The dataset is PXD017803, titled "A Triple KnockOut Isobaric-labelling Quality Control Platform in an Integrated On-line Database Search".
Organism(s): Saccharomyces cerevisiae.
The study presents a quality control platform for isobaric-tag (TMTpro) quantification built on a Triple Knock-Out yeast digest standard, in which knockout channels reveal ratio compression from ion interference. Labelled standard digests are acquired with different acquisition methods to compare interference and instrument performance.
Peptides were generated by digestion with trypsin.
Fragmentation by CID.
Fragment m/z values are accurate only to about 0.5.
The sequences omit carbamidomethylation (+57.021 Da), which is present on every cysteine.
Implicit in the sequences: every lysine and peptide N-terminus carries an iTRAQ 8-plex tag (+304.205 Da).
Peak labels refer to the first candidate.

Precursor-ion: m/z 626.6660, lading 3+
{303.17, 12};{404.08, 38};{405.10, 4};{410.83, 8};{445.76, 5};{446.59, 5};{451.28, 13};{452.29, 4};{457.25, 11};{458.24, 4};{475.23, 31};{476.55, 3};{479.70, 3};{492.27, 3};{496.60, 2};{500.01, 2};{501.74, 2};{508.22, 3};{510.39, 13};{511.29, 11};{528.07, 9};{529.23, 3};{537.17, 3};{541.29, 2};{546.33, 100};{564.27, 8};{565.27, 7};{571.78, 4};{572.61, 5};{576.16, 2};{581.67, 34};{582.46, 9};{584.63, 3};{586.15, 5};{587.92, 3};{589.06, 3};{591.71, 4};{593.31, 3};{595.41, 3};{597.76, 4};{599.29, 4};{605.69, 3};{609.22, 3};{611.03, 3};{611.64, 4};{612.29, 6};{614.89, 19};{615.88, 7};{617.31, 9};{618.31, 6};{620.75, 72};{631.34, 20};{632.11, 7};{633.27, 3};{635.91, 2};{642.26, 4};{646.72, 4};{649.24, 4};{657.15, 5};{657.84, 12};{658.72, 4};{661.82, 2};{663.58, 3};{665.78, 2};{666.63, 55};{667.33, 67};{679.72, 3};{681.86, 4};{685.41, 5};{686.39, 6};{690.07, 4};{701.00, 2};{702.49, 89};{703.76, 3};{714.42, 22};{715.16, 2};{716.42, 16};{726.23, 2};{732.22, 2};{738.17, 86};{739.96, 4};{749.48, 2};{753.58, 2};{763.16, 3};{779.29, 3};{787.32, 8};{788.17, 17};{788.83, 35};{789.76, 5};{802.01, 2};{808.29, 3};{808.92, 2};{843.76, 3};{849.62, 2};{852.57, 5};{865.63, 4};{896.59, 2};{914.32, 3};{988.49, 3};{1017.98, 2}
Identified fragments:
y2 +QR 303.17
y3 +T 404.08
y4 +A 475.23
y5 +A 546.33
y6 +A 617.31
y7 +V 716.42
b5^2 410.83
b9^2 581.67
b10^2 +V 631.34
b11^2 +A 667.33
b12^2 +A 702.49
b13^2 +A 738.17
b14^2 +T 788.83
y4-H2O 457.25
b11-H2O^2 657.84
a3 593.31
p-H2O^3 620.75
y3 iso1 405.10
Peptide: NAMQAAEAAVAAATQR
Certainty: 99%
Other contenders: none close
Modifications: only the fixed ones | Calculated mass: 1876.9732 Da | Matched intensity: 60% | Backbone bonds with an ion: 7 of 15 | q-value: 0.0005 | Protein match: Nitrosoguanidine resistance protein SNG1 (SNG1, P46950) | Location: 514-529 | Protein's organism: Saccharomyces cerevisiae | Order not fixed by the main ion series: N1-A5, A6-A9, Q15-R16